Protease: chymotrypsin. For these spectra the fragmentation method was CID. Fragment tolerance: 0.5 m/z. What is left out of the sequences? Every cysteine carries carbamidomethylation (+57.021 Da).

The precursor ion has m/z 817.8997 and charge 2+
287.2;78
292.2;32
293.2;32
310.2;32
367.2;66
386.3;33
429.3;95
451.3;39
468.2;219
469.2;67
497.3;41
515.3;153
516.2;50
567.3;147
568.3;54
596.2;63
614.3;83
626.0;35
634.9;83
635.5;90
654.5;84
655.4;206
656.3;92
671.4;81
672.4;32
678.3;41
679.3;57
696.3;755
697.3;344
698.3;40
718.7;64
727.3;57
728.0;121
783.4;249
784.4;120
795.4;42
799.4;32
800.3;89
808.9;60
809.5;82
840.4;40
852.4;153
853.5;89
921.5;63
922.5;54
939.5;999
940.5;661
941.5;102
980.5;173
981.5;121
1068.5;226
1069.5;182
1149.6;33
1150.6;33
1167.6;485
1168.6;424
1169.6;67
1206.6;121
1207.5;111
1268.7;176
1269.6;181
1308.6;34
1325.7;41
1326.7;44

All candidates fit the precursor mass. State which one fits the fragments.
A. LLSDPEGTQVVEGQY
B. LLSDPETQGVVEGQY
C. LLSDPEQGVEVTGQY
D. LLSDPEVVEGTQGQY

Best fit: C

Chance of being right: 0.99
Annotated peaks: y2-H2O 292.2, y2-NH3 293.2, y2 310.2, y3 367.2, b4 429.3, y4-NH3 451.3, y4 468.2, y4+i 469.2, y5 567.3, y5+i 568.3, b6 655.4, b6+i 656.3, y6-H2O 678.3, y6-NH3 679.3, y6 696.3, y6+i 697.3, b7 783.4, b7+i 784.4, y7 795.4, prec-H2O(2+) 808.9, b8 840.4, y8 852.4, y8+i 853.5, b9-H2O 921.5, b9 939.5, b9+i 940.5, y9 980.5, y9+i 981.5, b10 1068.5, b10+i 1069.5, b11-H2O 1149.6, b11-NH3 1150.6, b11 1167.6, b11+i 1168.6, y11 1206.6, y11+i 1207.5, b12 1268.7, b13-NH3 1308.6, b13 1325.7